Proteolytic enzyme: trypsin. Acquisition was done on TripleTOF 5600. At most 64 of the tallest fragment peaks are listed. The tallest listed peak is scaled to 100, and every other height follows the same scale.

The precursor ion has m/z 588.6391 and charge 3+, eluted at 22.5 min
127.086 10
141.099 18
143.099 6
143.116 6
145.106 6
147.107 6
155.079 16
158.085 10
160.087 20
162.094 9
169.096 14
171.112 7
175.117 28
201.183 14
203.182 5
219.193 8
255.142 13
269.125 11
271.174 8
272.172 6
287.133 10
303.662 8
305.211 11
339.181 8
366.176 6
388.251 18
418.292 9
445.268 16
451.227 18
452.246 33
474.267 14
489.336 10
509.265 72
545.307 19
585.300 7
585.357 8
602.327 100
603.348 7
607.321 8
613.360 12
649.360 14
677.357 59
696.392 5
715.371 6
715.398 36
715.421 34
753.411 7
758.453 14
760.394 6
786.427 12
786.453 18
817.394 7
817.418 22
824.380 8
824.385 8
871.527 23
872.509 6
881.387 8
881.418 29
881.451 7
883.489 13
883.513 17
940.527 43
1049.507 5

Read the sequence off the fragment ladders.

Precursor at m/z 588.6391 and 3+, hence neutral mass 1762.895 Da.

y-ion ladder, read starting at the C-terminus, from H2O plus a proton (19.018):
y1 175.117: +156.099 = R
y(n) 474.267: +299.150 = a gap consistent with L/I + W
y(n) 545.307: +71.040 = A
y(n) 602.327: +57.020 = G
y(n) 715.421: +113.094 = L/I
y(n) 786.453: +71.032 = A
y(n) 883.489: +97.036 = P
y(n) 940.527: +57.038 = G
Intact peptide (MH+) less the final y ion: 823.38 = a stretch of undetermined residues

b series from the N-terminal end, starting value H+ (1.007):
b1 452.246: +451.239 = M(+15.99) with the terminal +304.21
b2 509.265: +57.019 = G
b4 677.357: +168.092 = a gap consistent with A + P
b5 824.385: +147.028 = M(+15.99)
b6 881.418: +57.033 = G
b8 1049.507: +168.089 = a gap consistent with A + P

So far the sequence reads [iTRAQ8plex]-M[Oxidation]G(168.092 Da)M[Oxidation]GPALGA(299.150 Da)R, with masses in place of the unread parts. Any L could be I.

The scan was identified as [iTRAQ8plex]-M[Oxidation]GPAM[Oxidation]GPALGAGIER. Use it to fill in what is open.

The gap of 168.092 is PA, calculated 168.090.
The gap of 299.150 is GIE, calculated 299.148.
The peptide's calculated mass is 1762.901 Da.

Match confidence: high
Marked peaks:
| m/z | ion |
|---|---|
| 169.096 | internal-PA |
| 171.112 | internal-LG |
| 175.117 | y_1 |
| 287.133 | y_2-NH3 |
| 305.211 | intact tag |
| 445.268 | b_2-CH4SO |
| 452.246 | b_1 |
| 474.267 | y_4 |
| 509.265 | b_2 |
| 545.307 | y_5 |
| 585.300 | y_6-NH3 |
| 602.327 | y_6 |
| 613.360 | b_4-CH4SO |
| 649.360 | a_4 |
| 677.357 | b_4 |
| 715.421 | y_7 |
| 760.394 | b_5-CH4SO |
| 786.453 | y_8 |
| 817.418 | b_6-CH4SO |
| 824.385 | b_5 |
| 881.418 | b_6 |
| 883.489 | y_9 |
| 940.527 | y_10 |
| 1049.507 | b_8 |